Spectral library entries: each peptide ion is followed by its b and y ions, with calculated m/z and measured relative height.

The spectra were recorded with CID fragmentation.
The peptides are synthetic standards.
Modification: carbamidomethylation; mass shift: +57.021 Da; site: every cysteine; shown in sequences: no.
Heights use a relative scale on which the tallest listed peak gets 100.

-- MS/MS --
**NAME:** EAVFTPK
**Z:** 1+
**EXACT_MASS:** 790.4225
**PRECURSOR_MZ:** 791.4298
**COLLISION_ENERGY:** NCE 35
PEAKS
244.1656/100 [y2+]
300.1554/29 [b3+]
345.2133/93 [y3+]
447.2238/29 [b4+]
492.2816/76 [y4+]
548.2715/100 [b5+]
591.3501/41 [y5+]
645.3243/20 [b6+]
662.3872/73 [y6+]

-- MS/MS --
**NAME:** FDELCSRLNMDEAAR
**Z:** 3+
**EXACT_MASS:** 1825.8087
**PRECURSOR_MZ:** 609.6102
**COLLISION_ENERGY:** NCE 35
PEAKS
246.1561/1 [y2+]
263.1026/16 [b2+]
317.1932/4 [y3+]
346.6552/2 [y6++]
392.1452/15 [b3+]
403.6767/2 [y7++]
446.2358/8 [y4+]
454.7002/5 [b7++]
460.2187/4 [y8++]
505.2293/13 [b4+]
511.2422/7 [b8++]
538.2693/9 [y9++]
561.2627/16 [y5+]
568.2637/10 [b9++]
581.7853/26 [y10++]
633.7839/8 [b10++]
661.8006/48 [y11++]
665.2599/5 [b5+]
691.2974/4 [b11++]
692.3032/14 [y6+]
718.3427/53 [y12++]
752.2920/1 [b6+]
755.8187/3 [b12++]
782.8640/100 [y13++]
806.3461/10 [y7+]
826.8558/2 [b14++]
840.3774/30 [y14++]
908.3931/3 [b7+]
919.4302/5 [y8+]
1021.4772/1 [b8+]

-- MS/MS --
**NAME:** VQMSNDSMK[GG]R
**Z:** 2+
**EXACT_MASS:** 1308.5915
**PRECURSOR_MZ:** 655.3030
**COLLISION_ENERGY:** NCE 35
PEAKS
228.1343/31 [b2+]
359.1747/11 [b3+]
417.2568/12 [y2+]
432.7032/3 [y6++]
446.2068/3 [b4+]
476.2193/2 [y7++]
541.7395/47 [y8++]
548.2973/8 [y3+]
560.2497/3 [b5+]
568.2472/2 [b9++]
605.7688/13 [y9++]
635.3293/25 [y4+]
675.2767/6 [b6+]
750.3563/17 [y5+]
762.3087/2 [b7+]
864.3992/22 [y6+]
893.3492/2 [b8+]
951.4313/53 [y7+]
1082.4717/100 [y8+]
1135.4871/9 [b9+]

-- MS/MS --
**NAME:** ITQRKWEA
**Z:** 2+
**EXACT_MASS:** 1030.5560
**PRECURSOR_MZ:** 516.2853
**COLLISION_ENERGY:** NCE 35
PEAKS
215.1390/5 [b2+]
219.0975/2 [y2+]
345.1901/2 [y5++]
405.1768/6 [y3+]
407.2401/23 [b6++]
409.2194/11 [y6++]
459.7432/53 [y7++]
471.7614/100 [b7++]
499.2987/24 [b4+]
533.2719/3 [y4+]
627.3937/36 [b5+]
689.3729/8 [y5+]
813.4730/16 [b6+]
817.4315/14 [y6+]
918.4792/5 [y7+]

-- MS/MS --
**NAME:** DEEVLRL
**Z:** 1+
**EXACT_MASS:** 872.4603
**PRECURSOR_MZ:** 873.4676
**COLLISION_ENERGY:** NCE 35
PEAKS
288.2030/1 [y2+]
374.1194/7 [b3+]
473.1878/6 [b4+]
500.3555/17 [y4+]
586.2719/3 [b5+]
629.3981/34 [y5+]
742.3730/19 [b6+]
758.4407/100 [y6+]

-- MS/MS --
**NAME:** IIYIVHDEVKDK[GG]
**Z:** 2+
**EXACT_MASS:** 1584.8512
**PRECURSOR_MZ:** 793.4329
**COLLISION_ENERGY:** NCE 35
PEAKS
227.1754/2 [b2+]
376.1827/5 [y2+]
390.2387/34 [b3+]
492.7409/15 [y7++]
503.3228/16 [b4+]
504.2776/18 [y3+]
542.2751/15 [y8++]
598.8171/13 [y9++]
602.3912/8 [b5+]
603.3461/14 [y4+]
663.3586/2 [b11++]
680.3488/73 [y10++]
732.3887/16 [y5+]
736.8908/18 [y11++]
739.4501/16 [b6+]
847.4156/42 [y6+]
854.4771/10 [b7+]
983.5197/13 [b8+]
984.4745/100 [y7+]
1082.5880/15 [b9+]
1083.5430/67 [y8+]
1196.6270/15 [y9+]
1325.7100/4 [b11+]
1359.6903/12 [y10+]

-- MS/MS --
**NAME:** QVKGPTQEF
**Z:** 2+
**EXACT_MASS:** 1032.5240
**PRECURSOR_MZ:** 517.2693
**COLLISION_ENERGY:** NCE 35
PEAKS
166.0863/43 [y1+]
295.1288/29 [y2+]
403.7058/29 [y7++]
423.1874/43 [y3+]
434.7298/100 [b8++]
678.3093/43 [y6+]
739.4097/29 [b7+]
806.4043/57 [y7+]
868.4523/14 [b8+]

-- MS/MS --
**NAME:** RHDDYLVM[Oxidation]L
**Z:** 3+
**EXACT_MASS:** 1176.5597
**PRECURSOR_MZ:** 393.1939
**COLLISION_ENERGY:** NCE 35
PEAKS
132.1019/9 [y1+]
262.6142/1 [b4++]
279.1373/8 [y2+]
344.1459/1 [b5++]
378.2057/5 [y3+]
400.6879/4 [b6++]
450.2221/23 [b7++]
524.2212/100 [b4+]
654.3531/1 [y5+]
687.2845/1 [b5+]
800.3686/3 [b6+]

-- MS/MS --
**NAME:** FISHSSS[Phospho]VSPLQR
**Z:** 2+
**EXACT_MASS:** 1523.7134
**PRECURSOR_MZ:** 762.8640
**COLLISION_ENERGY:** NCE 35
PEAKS
261.1598/5 [b2+]
303.1775/8 [y2+]
330.1610/8 [b6++]
348.1918/6 [b3+]
413.6602/9 [b7++]
416.2616/7 [y3+]
463.1944/3 [b8++]
477.2262/1 [y8++]
485.2507/17 [b4+]
506.7104/5 [b9++]
513.3143/99 [y4+]
520.7422/10 [y9++]
555.2368/11 [b10++]
572.2827/40 [b5+]
589.2717/27 [y10++]
600.3464/100 [y5+]
632.7877/98 [y11++]
659.3148/23 [b6+]
675.8081/4 [b12++]
689.3298/21 [y12++]
699.4148/69 [y6+]
826.3131/13 [b7+]
866.4131/11 [y7+]
925.3815/15 [b8+]
953.4452/4 [y8+]
1012.4136/12 [b9+]
1040.4772/23 [y9+]
1109.4663/4 [b10+]
1177.5361/1 [y10+]
1222.5504/6 [b11+]
1264.5681/3 [y11+]
1350.6090/7 [b12+]
1377.6522/2 [y12+]

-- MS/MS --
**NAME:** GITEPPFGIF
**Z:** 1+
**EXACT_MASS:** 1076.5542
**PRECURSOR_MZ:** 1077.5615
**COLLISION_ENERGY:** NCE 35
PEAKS
580.3130/3 [y5+]
595.3086/2 [b6+]
677.3657/100 [y6+]
742.3770/9 [b7+]
799.3985/10 [b8+]
806.4083/4 [y7+]
907.4560/4 [y8+]
912.4825/48 [b9+]

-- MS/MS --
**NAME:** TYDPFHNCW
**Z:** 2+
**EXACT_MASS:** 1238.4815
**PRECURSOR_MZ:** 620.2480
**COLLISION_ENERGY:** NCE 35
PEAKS
205.0972/24 [y1+]
265.1183/27 [b2+]
308.6185/5 [y4++]
365.1278/7 [y2+]
380.1452/45 [b3+]
381.1663/8 [b6++]
382.1527/3 [y5++]
430.6790/6 [y6++]
438.1878/4 [b7++]
477.1980/5 [b4+]
479.1707/9 [y3+]
488.1925/22 [y7++]
518.2031/56 [b8++]
569.7242/18 [y8++]
761.3253/11 [b6+]
763.2980/9 [y5+]
860.3508/90 [y6+]
875.3682/4 [b7+]
975.3777/100 [y7+]
1035.3989/33 [b8+]